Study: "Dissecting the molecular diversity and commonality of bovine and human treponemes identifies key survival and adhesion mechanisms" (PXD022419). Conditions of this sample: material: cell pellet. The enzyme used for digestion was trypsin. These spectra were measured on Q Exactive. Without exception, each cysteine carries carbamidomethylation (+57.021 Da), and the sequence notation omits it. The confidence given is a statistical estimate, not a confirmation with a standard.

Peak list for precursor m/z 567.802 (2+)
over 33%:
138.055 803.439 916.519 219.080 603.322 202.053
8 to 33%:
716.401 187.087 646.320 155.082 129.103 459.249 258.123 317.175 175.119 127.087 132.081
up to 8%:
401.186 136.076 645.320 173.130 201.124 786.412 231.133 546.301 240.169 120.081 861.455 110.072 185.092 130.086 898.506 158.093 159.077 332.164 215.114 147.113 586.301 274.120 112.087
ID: AM[Oxidation]ISIGNSLGR
Certainty: secure, 99%
Bond coverage: 6 of 10 | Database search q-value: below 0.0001 | Observed mass: 1133.589 Da | Order taken from the database: A1-M2, N7-G10
Peak labels:
| m/z | ion |
|---|---|
| 803.439 | y(8) |
| 916.519 | y(9) |
| 219.080 | b(2) |
| 603.322 | y(6) |
| 716.401 | y(7) |
| 155.082 | b(2)-CH4SO |
| 175.119 | y(1) |
| 401.186 | b(4)-H2O |
| 173.130 | internal IS-CO |
| 201.124 | internal IS |
| 786.412 | y(8)-NH3 |
| 546.301 | y(5) |
| 898.506 | y(9)-H2O |
| 158.093 | y(1)-NH3 |
| 332.164 | b(3) |
| 215.114 | y(2)-NH3 |
| 586.301 | y(6)-NH3 |
| 112.087 | immonium R-NH3 |